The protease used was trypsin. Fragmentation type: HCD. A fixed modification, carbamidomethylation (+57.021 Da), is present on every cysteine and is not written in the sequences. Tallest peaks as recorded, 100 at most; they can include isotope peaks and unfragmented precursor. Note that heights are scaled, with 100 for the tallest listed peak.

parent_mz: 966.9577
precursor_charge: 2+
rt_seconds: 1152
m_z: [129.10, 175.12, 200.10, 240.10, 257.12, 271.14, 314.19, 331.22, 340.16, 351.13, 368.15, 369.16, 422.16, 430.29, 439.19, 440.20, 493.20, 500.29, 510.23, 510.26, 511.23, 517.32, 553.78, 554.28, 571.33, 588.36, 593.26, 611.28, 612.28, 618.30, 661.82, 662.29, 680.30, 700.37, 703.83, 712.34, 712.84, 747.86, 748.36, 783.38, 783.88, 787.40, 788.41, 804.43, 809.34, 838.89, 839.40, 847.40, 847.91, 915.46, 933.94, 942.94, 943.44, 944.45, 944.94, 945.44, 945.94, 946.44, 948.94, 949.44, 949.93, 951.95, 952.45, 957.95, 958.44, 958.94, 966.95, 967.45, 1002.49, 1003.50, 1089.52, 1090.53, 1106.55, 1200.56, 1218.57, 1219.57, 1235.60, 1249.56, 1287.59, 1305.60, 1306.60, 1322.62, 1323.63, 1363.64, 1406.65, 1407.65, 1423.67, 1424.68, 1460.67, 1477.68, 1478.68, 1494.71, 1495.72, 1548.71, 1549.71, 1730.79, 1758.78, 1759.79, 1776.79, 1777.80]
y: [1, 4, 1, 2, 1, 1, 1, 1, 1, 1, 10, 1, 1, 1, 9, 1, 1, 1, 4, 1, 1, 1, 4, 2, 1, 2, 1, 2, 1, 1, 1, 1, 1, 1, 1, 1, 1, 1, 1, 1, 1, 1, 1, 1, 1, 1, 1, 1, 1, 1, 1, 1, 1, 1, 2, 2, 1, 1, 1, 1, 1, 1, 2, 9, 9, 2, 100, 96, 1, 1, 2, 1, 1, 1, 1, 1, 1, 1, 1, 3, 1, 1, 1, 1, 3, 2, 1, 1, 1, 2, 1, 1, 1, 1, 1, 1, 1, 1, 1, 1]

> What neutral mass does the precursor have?
Computed: 1931.901 Da. Method: (m/z − 1.00728) × 2.

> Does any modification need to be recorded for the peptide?
Yes. To report: cyclisation to pyroglutamate on the N-terminus.

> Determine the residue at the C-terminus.
The residue is arginine (R).

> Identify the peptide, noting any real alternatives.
{"(-17.03)-QQQAATSESSQSEASVRR": 0.99}

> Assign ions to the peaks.
prec^2 966.95, prec^2 13C 967.45, b3 368.15, prec-H2O^2 13C 958.44, b4 439.19, prec-H2O^2 957.95, y1 175.12, b5 510.23, y10^2 553.78, y12-NH3 1305.60, y13-NH3 1406.65, prec-H2O^2 13C2 958.94, y5 588.36, y10-NH3 1089.52, b6 611.28, y10^2 13C 554.28, y14-NH3 1477.68, b2 240.10, y13-NH3 13C 1407.65, y7-NH3 787.40, y9-NH3 1002.49, y12-NH3 13C 1306.60, y15^2 783.38, y11-NH3 1218.57, y4-NH3 500.29, b17 13C 1759.79, b4 13C 440.20, b17 1758.78, b6-H2O 593.26, y13^2 712.34, b3 13C 369.16, y14^2 747.86, y12^2 661.82, y14-NH3 13C 1478.68, y16^2 847.40, b3-NH3 351.13, y13 1423.67, y13^2 13C 712.84, y5-NH3 571.33, b7-H2O 680.30, QQ internal 257.12, y15^2 13C 783.88, b4-NH3 422.16, y8-NH3 915.46, y10 1106.55, y10-NH3 13C 1090.53, y6-NH3 700.37, y15-NH3 1548.71, y12 1322.62, y16^2 13C 847.91, y9^2 510.26, y14^2 13C 748.36, y2-NH3 314.19, y11-NH3 13C 1219.57, b8-H2O 809.34, b5 13C 511.23, y16-NH3^2 838.89, y11^2 618.30, y7 804.43, y9-NH3 13C 1003.50, y14 1494.71, y11 1235.60, QA internal 200.10, a3 340.16, y12 13C 1323.63, y2 331.22, b6 13C 612.28, y14 13C 1495.72, y16-NH3^2 13C 839.40, a17 1730.79, y15-NH3 13C 1549.71, y7-NH3 13C 788.41, b5-NH3 493.20, y13 13C 1424.68, y3 430.29, y4 517.32, QAA internal 271.14

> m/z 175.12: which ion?
m/z 175.12 is due to y1, that is, the last residue (R), charge 1+.

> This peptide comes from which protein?
E3 ubiquitin-protein ligase HUWE1 (HUWE1, Q7Z6Z7), residues 3788 to 3805.

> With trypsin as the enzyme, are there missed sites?
Yes, 1; the enzyme did not cut after R17.

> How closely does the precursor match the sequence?
Calculation gives m/z 966.9539, hence an error of +3.9 ppm.